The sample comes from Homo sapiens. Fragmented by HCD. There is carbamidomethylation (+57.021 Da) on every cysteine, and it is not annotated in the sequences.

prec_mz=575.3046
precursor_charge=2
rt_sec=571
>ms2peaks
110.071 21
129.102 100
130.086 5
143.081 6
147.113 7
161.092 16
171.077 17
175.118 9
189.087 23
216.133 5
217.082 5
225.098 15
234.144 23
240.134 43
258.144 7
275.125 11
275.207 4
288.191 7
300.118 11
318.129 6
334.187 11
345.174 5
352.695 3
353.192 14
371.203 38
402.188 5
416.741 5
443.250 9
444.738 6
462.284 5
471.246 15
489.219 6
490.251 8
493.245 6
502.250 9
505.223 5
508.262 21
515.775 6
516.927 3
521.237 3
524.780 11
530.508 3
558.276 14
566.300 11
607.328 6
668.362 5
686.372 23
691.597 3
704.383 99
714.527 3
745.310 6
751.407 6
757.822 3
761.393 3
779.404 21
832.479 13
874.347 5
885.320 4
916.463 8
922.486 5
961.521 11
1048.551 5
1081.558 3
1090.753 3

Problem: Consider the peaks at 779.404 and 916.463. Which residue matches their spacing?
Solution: Peak-to-peak difference 137.059; matches histidine (H), residue mass 137.059.

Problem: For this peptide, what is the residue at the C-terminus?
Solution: Lysine, K.

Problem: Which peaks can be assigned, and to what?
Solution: {"y1": 147.11, "y2": 234.14, "y3": 371.20, "y4": 508.26, "y5": 607.33, "y6": 704.38, "y6++": 352.70, "y7": 832.48, "y7++": 416.74, "y8": 961.52, "y9": 1048.55, "y9++": 524.78, "b2": 189.09, "b3": 318.13, "b7": 779.40, "b8": 916.46, "b9++": 502.25, "y1-H2O": 129.10, "y1-NH3": 130.09, "y2-H2O": 216.13, "y3-H2O": 353.19, "y4-H2O": 490.25, "y6-H2O": 686.37, "y9-H2O++": 515.78, "b2-H2O": 171.08, "b3-H2O": 300.12, "b7-H2O": 761.39, "b9-H2O++": 493.25, "a2": 161.09, "a7": 751.41, "p-H2O++": 566.30, "int. SE": 217.08, "int. HS": 225.10, "int. EK-H2O": 240.13, "int. EK": 258.14, "int. HH": 275.13, "int. PVH": 334.19, "int. SEK": 345.17, "int. KPVH": 462.28, "int. PVHH": 471.25, "int. PVHHS": 558.28, "immonium H": 110.07}

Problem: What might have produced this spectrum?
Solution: TSEKPVHHSK [0.99]

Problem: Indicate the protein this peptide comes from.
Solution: L-lactate dehydrogenase A-like 6B (LDHAL6B, Q9BYZ2), residues 62 to 71.

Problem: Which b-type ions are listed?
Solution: b2, b3, b7, b8 and b9.

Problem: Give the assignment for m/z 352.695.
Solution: m/z 352.695 corresponds to y6++, i.e. the last 6 residues (PVHHSK), charge 2+.